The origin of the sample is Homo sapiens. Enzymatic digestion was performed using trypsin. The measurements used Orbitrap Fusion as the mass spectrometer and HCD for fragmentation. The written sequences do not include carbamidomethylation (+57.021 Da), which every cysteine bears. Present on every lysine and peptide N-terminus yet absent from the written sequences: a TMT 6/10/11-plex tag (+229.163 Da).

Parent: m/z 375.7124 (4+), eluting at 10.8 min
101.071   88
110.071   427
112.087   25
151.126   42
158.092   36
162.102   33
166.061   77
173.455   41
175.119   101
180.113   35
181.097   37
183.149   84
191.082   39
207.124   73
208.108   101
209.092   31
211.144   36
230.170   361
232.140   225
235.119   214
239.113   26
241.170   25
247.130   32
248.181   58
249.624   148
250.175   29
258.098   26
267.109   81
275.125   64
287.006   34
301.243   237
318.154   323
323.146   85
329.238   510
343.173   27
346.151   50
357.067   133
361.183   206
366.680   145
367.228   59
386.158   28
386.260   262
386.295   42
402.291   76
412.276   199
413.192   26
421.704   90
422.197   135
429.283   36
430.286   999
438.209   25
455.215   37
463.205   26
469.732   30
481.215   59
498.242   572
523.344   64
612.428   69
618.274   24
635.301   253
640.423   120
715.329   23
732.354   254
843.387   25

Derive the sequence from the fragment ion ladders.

The neutral mass of the precursor (m/z 375.7124, 4+) is 1498.820 Da.

Here is the y series, read from the C-terminus and starting from water plus a proton (19.018):
y1 175.119: +156.101 = R
y2 232.140: +57.021 = G
y3 361.183: +129.043 = E
y4 498.242: +137.059 = H
y5 635.301: +137.059 = H
y6 732.354: +97.053 = P
MH+ minus the last y ion: 767.47 = residues not identified by this step

In the b series, reading runs from the N-terminus and begins at a proton (1.007):
b1 329.238: +328.231 = V with the terminal +229.16
b2 430.286: +101.048 = T
b4 640.423: +210.137 = possibly L/I + P

The complement of y 732.354 lies 128.06 from b 640.423: Q

Partial sequence: VT<210.137>QPHHEGR.

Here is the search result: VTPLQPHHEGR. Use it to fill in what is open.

The gap of 210.137 is PL, calculated 210.137.
The whole peptide comes to 1498.821 Da, against 1498.820 measured.

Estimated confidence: 99%
Fragment assignments: 175.119 [y(1)]; 232.140 [y(2)]; 361.183 [y(3)]; 181.097 [y(3)^2+]; 498.242 [y(4)]; 249.624 [y(4)^2+]; 635.301 [y(5)]; 318.154 [y(5)^2+]; 732.354 [y(6)]; 366.680 [y(6)^2+]; 329.238 [b(1)]; 430.286 [b(2)]; 640.423 [b(4)]; 158.092 [y(1)-NH3]; 343.173 [y(3)-H2O]; 481.215 [y(4)-NH3]; 618.274 [y(5)-NH3]; 715.329 [y(6)-NH3]; 843.387 [y(7)-NH3]; 421.704 [y(7)-H2O^2+]; 422.197 [y(7)-NH3^2+]; 412.276 [b(2)-H2O]; 301.243 [a(1)]; 402.291 [a(2)]; 612.428 [a(4)]; 183.149 [internal PL-CO]; 207.124 [internal PH-CO]; 211.144 [internal PL]; 235.119 [internal PH]; 239.113 [internal HE-CO]; 247.130 [internal HH-CO]; 267.109 [internal HE]; 275.125 [internal HH]; 101.071 [Imm-Q]; 110.071 [Imm-H]; 112.087 [Imm-R-NH3]; 230.170 [tag ion]